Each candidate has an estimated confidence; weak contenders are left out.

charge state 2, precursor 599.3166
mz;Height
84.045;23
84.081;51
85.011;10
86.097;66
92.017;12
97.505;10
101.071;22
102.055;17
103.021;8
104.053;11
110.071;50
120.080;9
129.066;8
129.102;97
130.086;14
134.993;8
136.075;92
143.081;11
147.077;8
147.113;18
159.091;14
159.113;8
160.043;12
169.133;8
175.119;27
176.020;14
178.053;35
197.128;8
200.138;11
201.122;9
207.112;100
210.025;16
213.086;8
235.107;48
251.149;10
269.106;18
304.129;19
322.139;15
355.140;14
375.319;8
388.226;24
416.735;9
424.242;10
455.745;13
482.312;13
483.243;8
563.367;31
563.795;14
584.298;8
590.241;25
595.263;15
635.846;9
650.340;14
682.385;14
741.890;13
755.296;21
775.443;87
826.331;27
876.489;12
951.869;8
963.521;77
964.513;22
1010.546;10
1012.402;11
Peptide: AYSTPDKIFR
Probability: 0.99
Calculated mass: 1196.6190 Da; Precursor error: -0.3 ppm; Backbone bonds with an ion: 6 of 9; Measured neutral mass: 1196.619 Da; Order taken from the database: P5-D6, K7-F9
Marked peaks: 84.081 immonium K-NH3, 86.097 immonium L/I, 120.080 immonium F, 136.075 immonium Y, 175.119 y1, 207.112 a2, 213.086 internal-PD, 235.107 b2, 304.129 b3-H2O, 322.139 b3, 388.226 y6 2+, 563.367 y4, 563.795 y9 2+, 775.443 y6, 876.489 y7, 963.521 y8

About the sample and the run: The study's record names Homo sapiens and Mus musculus. Digestion protease: trypsin. Measurements were performed with Q Exactive as the instrument.